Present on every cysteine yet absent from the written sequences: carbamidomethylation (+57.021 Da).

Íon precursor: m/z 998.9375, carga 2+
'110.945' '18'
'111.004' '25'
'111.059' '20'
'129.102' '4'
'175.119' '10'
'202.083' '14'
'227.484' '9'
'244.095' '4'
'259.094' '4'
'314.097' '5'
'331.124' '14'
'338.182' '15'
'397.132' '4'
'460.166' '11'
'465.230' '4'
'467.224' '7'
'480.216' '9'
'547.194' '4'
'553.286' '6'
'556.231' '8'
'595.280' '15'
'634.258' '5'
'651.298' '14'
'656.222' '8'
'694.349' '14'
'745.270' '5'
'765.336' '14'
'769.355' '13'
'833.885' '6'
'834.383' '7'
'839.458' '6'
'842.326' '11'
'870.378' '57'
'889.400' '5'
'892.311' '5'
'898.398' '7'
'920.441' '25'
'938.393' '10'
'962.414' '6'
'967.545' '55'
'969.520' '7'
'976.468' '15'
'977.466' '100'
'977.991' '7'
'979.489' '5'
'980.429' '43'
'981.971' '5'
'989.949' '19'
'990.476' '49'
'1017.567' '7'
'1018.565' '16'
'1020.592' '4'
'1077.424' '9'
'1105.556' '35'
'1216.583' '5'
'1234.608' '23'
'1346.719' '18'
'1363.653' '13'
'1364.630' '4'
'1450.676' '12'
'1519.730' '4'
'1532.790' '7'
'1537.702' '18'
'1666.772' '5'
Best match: SNEESSEEKGPEVQEYR
Confidence in the match: very high, 99%
Mods: none
Calculated mass: 1995.8658 Da
Mass error: -2.7 ppm
Matched intensity: 47%
Bonds covered: 14 of 16
Protein's organism: Bos taurus
Measured neutral mass: 1995.860 Da
Labelled peaks: 175.119: y1, 202.083: b2, 259.094: internal-EE, 314.097: b3-NH3, 331.124: b3, 338.182: y2, 460.166: b4, 467.224: y3, 547.194: b5, 553.286: y9++, 595.280: y4, 694.349: y5, 745.270: b7-H2O, 769.355: y13++, 833.885: y14++, 834.383: y14++ isotope, 889.400: y15-H2O++, 892.311: b8, 898.398: y15++, 920.441: y7, 977.466: y8, 989.949: precursor-H2O++, 1077.424: b10, 1105.556: y9, 1216.583: y10-H2O, 1234.608: y10, 1363.653: y11, 1450.676: y12, 1537.702: y13, 1666.772: y14

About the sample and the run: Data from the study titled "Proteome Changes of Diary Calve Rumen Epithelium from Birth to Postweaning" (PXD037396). Origin (species): Bos taurus. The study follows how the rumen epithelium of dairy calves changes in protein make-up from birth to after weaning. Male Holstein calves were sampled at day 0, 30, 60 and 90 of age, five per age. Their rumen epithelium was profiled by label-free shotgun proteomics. Rumen epithelium ground in liquid nitrogen, lysed in urea buffer, reduced, alkylated, acetone precipitated, trypsin digested and C18 desalted. Label-free nanoLC-MS/MS on a C18 column with a Q Exactive HF, data-dependent top-40 HCD. Sample details: strain: Holstein; material: rumen epithelium. enzyme=trypsin. How were the spectra acquired? On Q Exactive HF, using HCD.